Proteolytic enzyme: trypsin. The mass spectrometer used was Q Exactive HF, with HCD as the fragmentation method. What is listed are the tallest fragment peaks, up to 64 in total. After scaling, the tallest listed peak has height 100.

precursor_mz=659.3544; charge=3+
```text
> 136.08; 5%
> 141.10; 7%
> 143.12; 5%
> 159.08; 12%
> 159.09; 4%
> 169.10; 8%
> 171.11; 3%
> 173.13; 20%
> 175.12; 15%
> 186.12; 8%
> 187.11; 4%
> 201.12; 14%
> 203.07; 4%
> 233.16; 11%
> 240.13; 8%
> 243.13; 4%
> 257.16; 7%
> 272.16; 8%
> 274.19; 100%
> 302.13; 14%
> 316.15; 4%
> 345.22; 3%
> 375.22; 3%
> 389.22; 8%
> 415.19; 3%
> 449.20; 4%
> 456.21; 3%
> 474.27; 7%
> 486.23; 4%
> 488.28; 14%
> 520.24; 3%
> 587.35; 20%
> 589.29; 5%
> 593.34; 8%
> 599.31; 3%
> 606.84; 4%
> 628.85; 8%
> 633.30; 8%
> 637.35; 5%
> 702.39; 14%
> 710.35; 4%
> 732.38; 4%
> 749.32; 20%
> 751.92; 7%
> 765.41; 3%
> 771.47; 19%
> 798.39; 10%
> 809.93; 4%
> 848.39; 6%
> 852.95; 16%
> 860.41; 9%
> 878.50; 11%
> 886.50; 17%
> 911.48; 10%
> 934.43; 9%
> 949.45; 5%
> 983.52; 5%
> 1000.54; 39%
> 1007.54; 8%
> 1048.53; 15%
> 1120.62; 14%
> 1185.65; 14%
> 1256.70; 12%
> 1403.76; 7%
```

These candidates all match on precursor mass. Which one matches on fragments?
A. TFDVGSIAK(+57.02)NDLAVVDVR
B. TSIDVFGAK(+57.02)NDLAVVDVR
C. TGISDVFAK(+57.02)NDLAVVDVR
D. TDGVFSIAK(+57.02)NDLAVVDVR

Best fit: C
Tally of matched b and y ions: 13 for A, 12 for B, 18 for C and 13 for D.

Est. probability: 0.90
Peak labels:
- 143.12: int GI-CO
- 159.08: b2
- 171.11: int GI
- 173.13: int IS-CO
- 175.12: y1
- 201.12: int IS
- 203.07: int SD
- 257.16: y2-NH3
- 272.16: b3
- 274.19: y2
- 302.13: int SDV
- 316.15: int ISD
- 389.22: y3
- 415.19: int K(+57.02)ND
- 449.20: int SDVF
- 456.21: b5-H2O
- 486.23: int AK(+57.02)ND
- 488.28: y4
- 587.35: y5
- 593.34: y10^2
- 628.85: y11^2
- 702.39: y12^2
- 751.92: y13^2
- 771.47: y7
- 852.95: y15^2
- 886.50: y8
- 983.52: y9-NH3
- 1000.54: y9
- 1185.65: y10
- 1256.70: y11
- 1403.76: y12